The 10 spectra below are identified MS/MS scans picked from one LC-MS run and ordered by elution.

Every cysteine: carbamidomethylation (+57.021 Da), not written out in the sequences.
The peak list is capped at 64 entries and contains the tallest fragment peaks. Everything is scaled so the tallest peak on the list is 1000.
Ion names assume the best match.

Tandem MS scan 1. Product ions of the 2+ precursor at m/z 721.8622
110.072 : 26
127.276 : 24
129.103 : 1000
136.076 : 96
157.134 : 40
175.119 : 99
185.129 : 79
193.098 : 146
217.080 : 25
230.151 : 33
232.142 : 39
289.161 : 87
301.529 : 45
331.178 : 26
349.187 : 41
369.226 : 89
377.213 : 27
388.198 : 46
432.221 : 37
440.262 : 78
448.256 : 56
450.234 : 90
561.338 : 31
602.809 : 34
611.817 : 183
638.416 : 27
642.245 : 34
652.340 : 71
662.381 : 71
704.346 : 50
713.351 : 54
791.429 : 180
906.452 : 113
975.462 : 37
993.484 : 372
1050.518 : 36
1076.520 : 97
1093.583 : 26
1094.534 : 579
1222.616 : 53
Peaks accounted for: 175.119 y1; 377.213 y3; 448.256 y4; 561.338 y5; 662.381 y6; 791.429 y7; 906.452 y8; 993.484 y9; 1094.534 y10; 1222.616 y11; 611.817 y11^2; 349.187 b3; 450.234 b4; 1076.520 y10-H2O; 602.809 y11-H2O^2; 331.178 b3-H2O; 432.221 b4-H2O; 193.098 a2; 713.351 p-NH3^2; 157.134 internal LA-CO; 185.129 internal LA; 230.151 internal KT; 136.076 imm Y
Candidates: {"GYKTSDETLATTR": "99%"}
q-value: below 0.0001 | Stretches of unproven order: G1-Y2

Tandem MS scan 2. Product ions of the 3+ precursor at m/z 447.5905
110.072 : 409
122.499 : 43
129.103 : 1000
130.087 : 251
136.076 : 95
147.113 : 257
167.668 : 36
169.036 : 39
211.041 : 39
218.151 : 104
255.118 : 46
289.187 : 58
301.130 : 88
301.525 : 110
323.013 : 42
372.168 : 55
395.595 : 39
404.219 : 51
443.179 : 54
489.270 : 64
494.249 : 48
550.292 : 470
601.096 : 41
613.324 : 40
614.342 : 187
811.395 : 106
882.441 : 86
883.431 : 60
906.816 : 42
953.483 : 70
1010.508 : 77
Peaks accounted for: 147.113 y1; 218.151 y2; 289.187 y3; 489.270 y5; 550.292 y10^2; 614.342 y11^2; 129.103 y1-H2O; 130.087 y1-NH3
Candidates: {"IKIERPDAEAAK": "99%"}
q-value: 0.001 | Stretches of unproven order: I3-D7, A8-E9

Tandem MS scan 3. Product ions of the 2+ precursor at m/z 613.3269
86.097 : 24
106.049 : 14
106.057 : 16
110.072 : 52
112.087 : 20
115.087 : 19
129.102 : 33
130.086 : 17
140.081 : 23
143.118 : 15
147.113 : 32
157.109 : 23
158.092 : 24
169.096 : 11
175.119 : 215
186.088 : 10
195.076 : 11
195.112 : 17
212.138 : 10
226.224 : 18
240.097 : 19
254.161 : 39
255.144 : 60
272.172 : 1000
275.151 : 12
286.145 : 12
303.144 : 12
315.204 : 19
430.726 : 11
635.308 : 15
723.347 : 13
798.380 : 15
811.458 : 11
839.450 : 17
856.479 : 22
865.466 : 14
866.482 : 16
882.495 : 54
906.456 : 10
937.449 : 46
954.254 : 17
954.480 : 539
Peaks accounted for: 175.119 y1; 272.172 y2; 839.450 b7; 954.480 b8; 157.109 y1-H2O; 158.092 y1-NH3; 254.161 y2-H2O; 255.144 y2-NH3; 303.144 b2-NH3; 723.347 b6-NH3; 937.449 b8-NH3; 811.458 a7; 110.072 imm H; 112.087 imm R-NH3
Candidates: {"RYPSVHVDPR": "90%"}
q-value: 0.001 | Stretches of unproven order: R1-V7

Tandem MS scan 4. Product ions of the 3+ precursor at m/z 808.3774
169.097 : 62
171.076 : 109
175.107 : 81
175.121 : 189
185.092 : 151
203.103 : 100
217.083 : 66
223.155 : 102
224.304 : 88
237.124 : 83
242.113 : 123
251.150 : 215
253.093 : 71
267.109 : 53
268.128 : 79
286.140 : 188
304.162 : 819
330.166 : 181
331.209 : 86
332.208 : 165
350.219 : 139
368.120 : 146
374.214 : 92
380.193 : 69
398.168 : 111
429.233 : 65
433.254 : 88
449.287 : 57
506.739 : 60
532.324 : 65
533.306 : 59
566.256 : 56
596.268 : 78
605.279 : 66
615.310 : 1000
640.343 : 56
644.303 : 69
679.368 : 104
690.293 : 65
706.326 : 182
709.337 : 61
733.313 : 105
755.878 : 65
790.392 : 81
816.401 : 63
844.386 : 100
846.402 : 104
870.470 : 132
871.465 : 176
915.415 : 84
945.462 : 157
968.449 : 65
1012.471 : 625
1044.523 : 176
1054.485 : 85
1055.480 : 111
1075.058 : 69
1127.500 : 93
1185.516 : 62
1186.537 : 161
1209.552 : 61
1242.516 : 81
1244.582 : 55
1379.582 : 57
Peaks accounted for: 175.121 y1; 304.162 y2; 615.310 y5; 844.386 y7; 915.415 y8; 1012.471 y9; 506.739 y9^2; 1127.500 y10; 1242.516 y11; 1379.582 y12; 690.293 y12^2; 203.103 b2; 733.313 b6; 846.402 b7; 945.462 b8; 1044.523 b9; 706.326 b12^2; 185.092 b2-H2O; 286.140 b3-H2O; 175.107 a2; 169.097 internal PA; 223.155 internal HI-CO; 251.150 internal HI; 253.093 internal HD; 267.109 internal EH; 350.219 internal HIV; 368.120 internal HDD; 380.193 internal EHI; 398.168 internal DPAN; 449.287 internal HIVV
Candidates: {"TTTYEHIVVHDDPANDPVDER": "99%"}
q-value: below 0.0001 | Stretches of unproven order: T3-H6, N15-D16, P17-D19

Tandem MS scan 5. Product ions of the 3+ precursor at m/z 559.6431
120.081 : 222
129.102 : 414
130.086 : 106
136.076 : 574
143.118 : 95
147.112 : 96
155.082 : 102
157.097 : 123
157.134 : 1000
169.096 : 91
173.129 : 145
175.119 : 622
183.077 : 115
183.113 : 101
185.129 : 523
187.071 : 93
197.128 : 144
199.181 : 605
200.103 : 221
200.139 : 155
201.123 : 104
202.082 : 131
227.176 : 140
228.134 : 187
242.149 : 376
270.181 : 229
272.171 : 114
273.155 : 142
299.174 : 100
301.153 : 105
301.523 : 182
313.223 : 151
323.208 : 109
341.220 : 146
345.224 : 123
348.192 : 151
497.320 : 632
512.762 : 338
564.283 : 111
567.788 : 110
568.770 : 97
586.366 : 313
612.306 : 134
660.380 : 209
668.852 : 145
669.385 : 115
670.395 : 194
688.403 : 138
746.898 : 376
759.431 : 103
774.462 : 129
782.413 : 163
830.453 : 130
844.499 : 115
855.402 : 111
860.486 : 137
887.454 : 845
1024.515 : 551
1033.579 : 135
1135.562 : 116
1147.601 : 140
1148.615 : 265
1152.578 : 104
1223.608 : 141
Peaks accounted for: 175.119 y1; 345.224 y3; 586.366 y5; 887.454 y8; 1024.515 y9; 512.762 y9^2; 1152.578 y10; 1223.608 y11; 612.306 y11^2; 668.852 y12^2; 746.898 y14^2; 782.413 y15^2; 185.129 b2; 242.149 b3; 341.220 b4; 1135.562 y10-NH3; 567.788 y10-H2O^2; 323.208 b4-H2O; 157.134 a2; 313.223 a4; 129.102 internal GV-CO; 157.097 internal GV; 187.071 internal GE; 200.103 internal AQ; 228.134 internal AGV; 270.181 internal GVL
Candidates: {"LAGVLAQHGEDQLAVR": "99%"}
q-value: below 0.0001 | Stretches of unproven order: G9-D11, Q12-L13, A14-V15

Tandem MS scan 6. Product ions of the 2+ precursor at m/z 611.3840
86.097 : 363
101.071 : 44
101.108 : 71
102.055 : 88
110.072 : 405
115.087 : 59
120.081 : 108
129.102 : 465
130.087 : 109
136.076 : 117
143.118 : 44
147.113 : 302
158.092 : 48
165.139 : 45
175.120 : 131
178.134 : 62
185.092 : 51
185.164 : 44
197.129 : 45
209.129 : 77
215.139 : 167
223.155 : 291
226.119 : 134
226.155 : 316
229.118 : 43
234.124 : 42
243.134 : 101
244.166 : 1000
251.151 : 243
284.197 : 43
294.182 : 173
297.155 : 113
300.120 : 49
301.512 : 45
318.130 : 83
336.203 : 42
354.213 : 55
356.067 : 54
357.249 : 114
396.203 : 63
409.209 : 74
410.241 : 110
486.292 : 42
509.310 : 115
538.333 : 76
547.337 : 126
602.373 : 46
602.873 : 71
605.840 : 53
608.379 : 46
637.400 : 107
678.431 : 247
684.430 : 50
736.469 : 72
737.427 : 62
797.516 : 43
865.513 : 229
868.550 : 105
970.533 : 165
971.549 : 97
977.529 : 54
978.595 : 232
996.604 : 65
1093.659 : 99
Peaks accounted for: 147.113 y1; 244.166 y2; 357.249 y3; 486.292 y4; 684.430 y6; 797.516 y7; 868.550 y8; 996.604 y9; 1093.659 y10; 547.337 y10^2; 226.155 b2; 354.213 b3; 538.333 b5; 637.400 b6; 736.469 b7; 865.513 b8; 978.595 b9; 129.102 y1-H2O; 130.087 y1-NH3; 209.129 b2-NH3; 336.203 b3-H2O; 101.108 a1; 602.373 p-H2O^2; 602.873 p-NH3^2; 215.139 internal EL-CO; 226.119 internal PQ; 229.118 internal VE; 243.134 internal EL; 284.197 internal ALV; 297.155 internal PQA; 410.241 internal PQAL; 509.310 internal PQALV; 608.379 internal PQALVV; 86.097 imm L/I; 101.071 imm Q; 102.055 imm E
Candidates: {"KPQALVVELPK": "99%"}
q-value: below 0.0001 | Stretches of unproven order: none

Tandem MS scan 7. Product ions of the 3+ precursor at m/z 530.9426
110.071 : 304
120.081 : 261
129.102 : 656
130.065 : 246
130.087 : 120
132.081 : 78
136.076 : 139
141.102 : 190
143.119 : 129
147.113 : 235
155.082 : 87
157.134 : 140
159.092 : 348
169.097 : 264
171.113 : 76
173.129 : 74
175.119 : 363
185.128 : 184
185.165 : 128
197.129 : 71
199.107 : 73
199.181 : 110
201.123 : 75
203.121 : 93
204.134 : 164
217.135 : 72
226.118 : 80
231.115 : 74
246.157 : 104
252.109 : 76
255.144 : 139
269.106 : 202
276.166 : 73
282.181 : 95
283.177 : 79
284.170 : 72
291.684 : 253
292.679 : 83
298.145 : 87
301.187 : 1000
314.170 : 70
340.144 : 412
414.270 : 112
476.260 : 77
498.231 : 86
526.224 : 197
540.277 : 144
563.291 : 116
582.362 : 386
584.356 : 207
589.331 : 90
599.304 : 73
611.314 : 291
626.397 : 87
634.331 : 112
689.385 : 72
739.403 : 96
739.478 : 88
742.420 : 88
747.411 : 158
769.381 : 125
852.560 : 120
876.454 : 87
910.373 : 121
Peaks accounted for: 147.113 y1; 204.134 y2; 301.187 y3; 414.270 y4; 582.362 y6; 291.684 y6^2; 269.106 b2; 340.144 b3; 526.224 b4; 129.102 y1-H2O; 130.087 y1-NH3; 283.177 y3-H2O; 476.260 y10-NH3^2; 498.231 a4; 282.181 internal PAL; 110.071 imm H; 159.092 imm W
Candidates: {"MHAWPASEVPALPGK": "99%"}
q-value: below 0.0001 | Stretches of unproven order: M1-H2, P5-V9, P10-A11

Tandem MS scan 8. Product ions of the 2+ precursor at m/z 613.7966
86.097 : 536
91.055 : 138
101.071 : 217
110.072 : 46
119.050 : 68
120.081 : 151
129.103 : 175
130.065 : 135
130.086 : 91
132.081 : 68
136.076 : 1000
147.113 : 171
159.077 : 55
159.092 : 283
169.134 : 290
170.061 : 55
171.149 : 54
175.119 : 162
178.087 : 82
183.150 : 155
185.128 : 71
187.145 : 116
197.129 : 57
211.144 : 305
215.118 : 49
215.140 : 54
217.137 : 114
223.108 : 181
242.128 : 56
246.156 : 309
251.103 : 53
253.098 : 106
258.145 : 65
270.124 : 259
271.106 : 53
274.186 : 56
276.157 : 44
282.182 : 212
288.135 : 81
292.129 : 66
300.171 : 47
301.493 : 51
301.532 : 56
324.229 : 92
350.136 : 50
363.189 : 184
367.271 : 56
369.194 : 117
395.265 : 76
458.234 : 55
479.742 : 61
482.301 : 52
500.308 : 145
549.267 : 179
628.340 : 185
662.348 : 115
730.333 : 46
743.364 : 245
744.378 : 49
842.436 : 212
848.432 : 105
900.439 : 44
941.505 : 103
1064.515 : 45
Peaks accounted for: 147.113 y1; 276.157 y2; 363.189 y3; 549.267 y4; 662.348 y5; 848.432 y6; 251.103 b2; 129.103 y1-H2O; 130.086 y1-NH3; 258.145 y2-H2O; 479.742 y7-H2O^2; 223.108 a2; 86.097 imm L/I; 101.071 imm Q; 136.076 imm Y; 159.092 imm W
Candidates: {"YSQWLWSEK": "99%"}
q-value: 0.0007 | Stretches of unproven order: Y1-S2

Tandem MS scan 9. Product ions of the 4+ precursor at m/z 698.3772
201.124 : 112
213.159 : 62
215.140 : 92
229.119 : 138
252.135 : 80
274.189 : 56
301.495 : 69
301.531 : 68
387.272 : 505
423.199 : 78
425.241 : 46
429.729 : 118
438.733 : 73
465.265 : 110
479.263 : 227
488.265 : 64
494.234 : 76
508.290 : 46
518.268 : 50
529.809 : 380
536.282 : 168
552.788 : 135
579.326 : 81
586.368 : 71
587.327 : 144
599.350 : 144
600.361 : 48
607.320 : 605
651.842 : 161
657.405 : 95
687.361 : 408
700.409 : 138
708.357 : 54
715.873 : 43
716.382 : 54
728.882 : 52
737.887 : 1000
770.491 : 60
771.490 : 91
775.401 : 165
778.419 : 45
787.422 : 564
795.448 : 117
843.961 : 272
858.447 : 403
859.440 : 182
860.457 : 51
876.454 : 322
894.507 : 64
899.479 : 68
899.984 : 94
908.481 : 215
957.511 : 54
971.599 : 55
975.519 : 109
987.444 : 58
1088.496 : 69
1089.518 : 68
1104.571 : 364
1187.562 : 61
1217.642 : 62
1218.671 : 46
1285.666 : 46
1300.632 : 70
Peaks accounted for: 274.189 y2; 387.272 y3; 599.350 y5; 529.809 y9^2; 587.327 y10^2; 651.842 y11^2; 687.361 y12^2; 737.887 y13^2; 787.422 y14^2; 843.961 y15^2; 908.481 y16^2; 423.199 b4; 536.282 b5; 607.320 b6; 775.401 b8; 876.454 b9; 438.733 b9^2; 975.519 b10; 488.265 b10^2; 1104.571 b11; 552.788 b11^2; 1217.642 b12; 795.448 y7-NH3; 894.507 y8-NH3; 1285.666 y11-NH3; 728.882 y13-H2O^2; 778.419 y14-H2O^2; 899.479 y16-H2O^2; 518.268 b5-H2O; 858.447 b9-H2O; 429.729 b9-H2O^2; 957.511 b10-H2O; 479.263 b10-H2O^2; 508.290 a5; 579.326 a6; 201.124 internal TV; 213.159 internal LV; 229.119 internal VE; 425.241 internal PDLV; 899.984 y16-H2O^2 isotope
Candidates: {"LGDHLAPATVELVTAEDFVGRPDLVR": "99%"}
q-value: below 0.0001 | Stretches of unproven order: L1-H4, P7-A8, F18-R21, P22-D23, V25-R26

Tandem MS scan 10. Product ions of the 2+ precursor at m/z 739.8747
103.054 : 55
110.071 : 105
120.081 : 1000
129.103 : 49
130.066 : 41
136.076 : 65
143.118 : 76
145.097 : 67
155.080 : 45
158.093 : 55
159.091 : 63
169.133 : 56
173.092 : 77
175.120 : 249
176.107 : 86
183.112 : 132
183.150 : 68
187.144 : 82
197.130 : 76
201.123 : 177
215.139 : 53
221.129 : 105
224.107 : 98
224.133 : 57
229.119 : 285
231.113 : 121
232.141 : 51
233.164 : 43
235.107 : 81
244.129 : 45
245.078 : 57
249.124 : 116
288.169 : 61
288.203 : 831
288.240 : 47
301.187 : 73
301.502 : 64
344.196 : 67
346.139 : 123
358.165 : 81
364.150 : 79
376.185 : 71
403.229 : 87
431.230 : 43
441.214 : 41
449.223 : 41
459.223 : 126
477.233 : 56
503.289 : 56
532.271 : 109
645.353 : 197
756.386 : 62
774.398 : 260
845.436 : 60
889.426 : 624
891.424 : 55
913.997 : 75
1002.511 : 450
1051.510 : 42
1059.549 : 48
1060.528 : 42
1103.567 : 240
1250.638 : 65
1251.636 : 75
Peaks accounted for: 175.120 y1; 288.203 y2; 403.229 y3; 532.271 y4; 645.353 y5; 774.398 y6; 889.426 y7; 1002.511 y8; 1103.567 y9; 1250.638 y10; 229.119 b2; 376.185 b3; 477.233 b4; 158.093 y1-NH3; 756.386 y6-H2O; 459.223 b4-H2O; 201.123 a2; 187.144 internal TL-CO; 197.130 internal TL-H2O; 215.139 internal TL; 221.129 internal FT-CO; 231.113 internal FT-H2O; 245.078 internal DE; 249.124 internal FT; 346.139 internal DFT-H2O; 364.150 internal DFT; 120.081 imm F; 1251.636 y10 isotope
Candidates: {"LDFTLDEIEDLR": "99%"}
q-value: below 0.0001 | Stretches of unproven order: L1-D2

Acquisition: Material from Streptomyces peucetius subsp. caesius was analysed. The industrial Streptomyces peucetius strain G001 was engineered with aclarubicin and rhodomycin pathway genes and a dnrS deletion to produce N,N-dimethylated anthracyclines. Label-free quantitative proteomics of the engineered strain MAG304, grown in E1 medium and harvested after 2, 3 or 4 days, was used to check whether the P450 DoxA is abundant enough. The peptides come from proteins digested with trypsin. Acquisition: HCD on Q Exactive HF.